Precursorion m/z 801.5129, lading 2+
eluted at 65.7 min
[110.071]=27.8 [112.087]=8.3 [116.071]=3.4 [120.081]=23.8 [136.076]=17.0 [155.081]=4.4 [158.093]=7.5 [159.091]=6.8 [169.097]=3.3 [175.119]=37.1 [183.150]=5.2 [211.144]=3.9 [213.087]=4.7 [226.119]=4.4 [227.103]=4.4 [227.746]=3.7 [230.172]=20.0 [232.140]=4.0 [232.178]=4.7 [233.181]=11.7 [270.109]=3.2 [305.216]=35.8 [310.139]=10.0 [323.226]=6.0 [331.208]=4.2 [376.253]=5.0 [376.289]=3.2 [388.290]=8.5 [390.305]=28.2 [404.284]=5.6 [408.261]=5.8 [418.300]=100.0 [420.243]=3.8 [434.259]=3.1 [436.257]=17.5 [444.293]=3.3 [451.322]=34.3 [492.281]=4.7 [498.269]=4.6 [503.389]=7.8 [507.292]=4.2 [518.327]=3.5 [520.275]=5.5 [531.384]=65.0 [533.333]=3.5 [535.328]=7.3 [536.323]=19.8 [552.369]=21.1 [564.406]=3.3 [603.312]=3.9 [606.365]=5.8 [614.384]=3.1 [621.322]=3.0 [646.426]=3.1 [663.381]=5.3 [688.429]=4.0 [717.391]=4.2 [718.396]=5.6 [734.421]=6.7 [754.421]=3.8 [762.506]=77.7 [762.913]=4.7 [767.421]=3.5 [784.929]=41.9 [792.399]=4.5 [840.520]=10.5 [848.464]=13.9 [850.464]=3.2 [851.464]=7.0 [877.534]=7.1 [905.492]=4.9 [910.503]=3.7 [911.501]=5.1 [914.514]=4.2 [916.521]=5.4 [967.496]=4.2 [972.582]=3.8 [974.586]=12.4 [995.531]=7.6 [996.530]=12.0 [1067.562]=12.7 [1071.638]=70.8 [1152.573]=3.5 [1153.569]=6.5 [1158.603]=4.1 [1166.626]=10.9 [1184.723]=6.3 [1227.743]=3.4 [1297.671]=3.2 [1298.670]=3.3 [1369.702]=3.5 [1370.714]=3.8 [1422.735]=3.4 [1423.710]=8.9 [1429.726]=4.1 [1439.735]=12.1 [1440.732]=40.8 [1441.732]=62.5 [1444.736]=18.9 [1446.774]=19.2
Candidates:
1) [+304.2071]-IIPPDPITK[+304.2071] | firm, 99%
Modified residues: a TMTpro tag on the N-terminus and a TMTpro tag on K9; Elemental formula: C63[13C]14H130N12[15N]4O19; Theoretical neutral mass: 1601.0049 Da; Explained intensity: 42%; Bonds covered: 7 of 8; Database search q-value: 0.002; Precursor neutral mass: 1601.011 Da; Residues whose order the peaks leave open: P6-I7
Labelled peaks:
305.216  whole tag
310.139  PPD internal
390.305  a1
418.300  b1
451.322  y1
503.389  a2
520.275  PPDPI internal
531.384  b2
536.323  y7++
552.369  y2
621.322  PPDPIT internal
762.506  y4
840.520  b5
877.534  y5
974.586  y6
1071.638  y7
1184.723  y8
Looks chimeric with: [+304.2071]-MVAGANFYIVGR (2+), giving y1 175.119, y2 232.140, y3 331.208, y4 444.293, b2 535.328, b3 606.365, b4 663.381, b5 734.421, b6 848.464, b7 995.531, y9 996.530, y10 1067.562, b8 1158.603

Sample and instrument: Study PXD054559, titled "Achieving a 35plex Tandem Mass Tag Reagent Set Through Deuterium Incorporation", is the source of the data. Sample from Homo sapiens. The sample: material: cells. Cleavage enzyme: trypsin. Fragmented by HCD.